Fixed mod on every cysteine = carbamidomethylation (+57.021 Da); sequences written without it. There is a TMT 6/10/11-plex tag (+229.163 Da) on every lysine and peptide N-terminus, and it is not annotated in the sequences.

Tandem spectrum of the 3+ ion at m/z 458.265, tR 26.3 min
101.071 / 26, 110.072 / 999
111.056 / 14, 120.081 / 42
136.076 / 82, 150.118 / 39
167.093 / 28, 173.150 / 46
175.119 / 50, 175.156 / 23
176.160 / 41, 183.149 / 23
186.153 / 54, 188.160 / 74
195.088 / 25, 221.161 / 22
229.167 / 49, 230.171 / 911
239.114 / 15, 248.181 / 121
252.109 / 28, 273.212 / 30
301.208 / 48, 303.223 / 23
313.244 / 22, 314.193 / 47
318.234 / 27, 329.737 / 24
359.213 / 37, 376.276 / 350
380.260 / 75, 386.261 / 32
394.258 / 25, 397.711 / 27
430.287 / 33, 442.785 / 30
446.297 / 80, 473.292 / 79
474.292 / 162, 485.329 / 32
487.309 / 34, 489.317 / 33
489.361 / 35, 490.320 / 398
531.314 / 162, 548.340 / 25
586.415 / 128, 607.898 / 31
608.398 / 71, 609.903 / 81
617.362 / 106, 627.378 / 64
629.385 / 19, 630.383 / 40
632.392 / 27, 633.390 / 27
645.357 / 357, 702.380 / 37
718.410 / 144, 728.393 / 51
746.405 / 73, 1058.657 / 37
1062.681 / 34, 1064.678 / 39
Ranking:
1. PFGNTHNK (confidence 99%)
Molecular formula: C56[13C]8H99N15[15N]2O16
Monoisotopic mass: 1371.7665 Da
Explained intensity: 68%
Assigned peaks:
110.072 → imm. H
230.171 → cleaved tag
490.320 → y2
645.357 → b4
376.276 → y1
474.292 → b2
531.314 → b3
718.410 → a5
617.362 → a4
446.297 → a2
473.292 → y2-NH3
746.405 → b5
627.378 → y3
728.393 → b5-H2O
314.193 → y3²⁺
120.081 → imm. F
252.109 → HN internal
239.114 → TH internal

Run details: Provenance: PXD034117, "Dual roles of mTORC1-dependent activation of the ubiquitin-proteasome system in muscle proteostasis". The sample analysed here came from Mus musculus. Sample details: material: skeletal muscle. Cleaved with trypsin. MS/MS acquired on Q Exactive HF.